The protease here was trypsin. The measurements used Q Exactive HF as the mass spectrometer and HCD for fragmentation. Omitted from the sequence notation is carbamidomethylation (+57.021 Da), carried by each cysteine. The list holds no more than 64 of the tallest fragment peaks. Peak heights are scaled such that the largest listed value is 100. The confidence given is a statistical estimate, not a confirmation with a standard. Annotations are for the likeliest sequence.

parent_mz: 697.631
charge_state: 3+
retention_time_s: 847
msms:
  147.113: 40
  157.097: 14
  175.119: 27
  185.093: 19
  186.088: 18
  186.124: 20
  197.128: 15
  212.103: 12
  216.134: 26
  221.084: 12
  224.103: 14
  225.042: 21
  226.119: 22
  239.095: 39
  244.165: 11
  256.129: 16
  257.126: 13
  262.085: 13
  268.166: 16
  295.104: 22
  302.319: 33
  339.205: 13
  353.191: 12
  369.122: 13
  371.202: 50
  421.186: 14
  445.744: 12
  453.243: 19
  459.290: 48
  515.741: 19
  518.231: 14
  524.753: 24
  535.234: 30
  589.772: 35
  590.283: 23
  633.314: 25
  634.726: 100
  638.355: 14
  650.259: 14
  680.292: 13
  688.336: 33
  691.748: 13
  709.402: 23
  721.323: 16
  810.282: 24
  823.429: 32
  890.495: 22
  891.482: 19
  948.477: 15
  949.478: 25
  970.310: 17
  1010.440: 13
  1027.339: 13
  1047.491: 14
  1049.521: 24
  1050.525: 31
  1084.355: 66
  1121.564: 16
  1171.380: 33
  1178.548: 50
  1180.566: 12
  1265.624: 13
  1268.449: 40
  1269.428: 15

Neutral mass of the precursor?
Neutral mass = 3 × (m/z − 1.00728) = 2089.871 Da.

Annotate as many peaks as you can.
- y1 +K, 147.113
- y4 +GGC, 421.186
- y5 +N, 535.234
- y6 +D, 650.259
- y7 +C, 810.282
- y8 +C, 970.310
- y9 +G, 1027.339
- y10 +G, 1084.355
- y11 +S, 1171.380
- y12 +P, 1268.449
- y12^2, 634.726
- y13^2 +N, 691.748
- b4, 371.202
- b7 +PVA, 638.355
- b8 +A, 709.402
- b9 +N, 823.429
- b13, 1121.564
- b15^2 +CC, 721.323
- b4-H2O, 353.191
- b5-NH3^2, 226.119
- AAN internal, 257.126
- APV internal, 268.166
- APVA internal, 339.205
- PVAAN internal, 453.243

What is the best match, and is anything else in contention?
GNKAPVAANPSGGCCDNGGCK (99%)

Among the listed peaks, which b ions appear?
b4, b7, b8, b9, b13 and b15.

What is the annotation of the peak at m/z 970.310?
m/z 970.310 is identified as y8, representing the last 8 residues (CCDNGGCK), charge 1+.

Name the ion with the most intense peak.
m/z 634.726 is due to y12^2, that is, the last 12 residues (PSGGCCDNGGCK), charge 2+.